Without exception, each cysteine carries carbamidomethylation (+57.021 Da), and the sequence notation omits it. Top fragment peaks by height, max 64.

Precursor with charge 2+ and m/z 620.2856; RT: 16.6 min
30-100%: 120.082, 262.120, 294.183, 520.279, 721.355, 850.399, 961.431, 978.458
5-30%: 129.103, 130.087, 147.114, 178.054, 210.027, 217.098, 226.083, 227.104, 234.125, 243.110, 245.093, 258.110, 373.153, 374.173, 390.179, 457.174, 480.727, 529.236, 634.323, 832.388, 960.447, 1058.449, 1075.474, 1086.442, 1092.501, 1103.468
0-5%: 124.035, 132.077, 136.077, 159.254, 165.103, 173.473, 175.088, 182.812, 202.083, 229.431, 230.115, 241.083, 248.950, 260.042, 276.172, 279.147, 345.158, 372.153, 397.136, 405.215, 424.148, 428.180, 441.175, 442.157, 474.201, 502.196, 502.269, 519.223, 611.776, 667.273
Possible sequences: {"FNQESNPEFK": "99%"}
Elemental formula: C55H78N14O19
Calculated mass: 1238.5568 Da
Mass error: -0.1 ppm
Backbone bonds with an ion: 8 of 9
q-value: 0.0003
Specificity: one end was not made by the enzyme
Assignments:
* 120.082 = F immonium
* 129.103 = y1-H2O
* 130.087 = y1-NH3
* 147.114 = y1
* 202.083 = internal SN
* 227.104 = internal PE
* 230.115 = internal QE-CO
* 234.125 = a2
* 243.110 = internal NQ
* 245.093 = b2-NH3
* 258.110 = internal QE
* 262.120 = b2
* 276.172 = y2-H2O
* 294.183 = y2
* 372.153 = internal NQE
* 373.153 = b3-NH3
* 374.173 = internal PEF
* 390.179 = b3
* 405.215 = y3-H2O
* 428.180 = internal ESNP
* 480.727 = y8-H2O++
* 502.196 = b4-NH3
* 502.269 = y4-H2O
* 519.223 = b4
* 520.279 = y4
* 611.776 = parent-NH3++
* 634.323 = y5
* 721.355 = y6
* 832.388 = y7-H2O
* 850.399 = y7
* 960.447 = y8-H2O
* 961.431 = y8-NH3
* 978.458 = y8
* 1075.474 = y9-NH3
* 1092.501 = y9

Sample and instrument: Taxonomy: Candidatus Kuenenia stuttgartensis. Conditions of this sample: run type: fraction series; strain: CSTR1; material: cell extract; extract: size exclusion fraction F17 (0.5 mL); fraction: F17. Digestion of the proteins employed trypsin. Mass spectrometer Orbitrap Fusion, fragmentation HCD.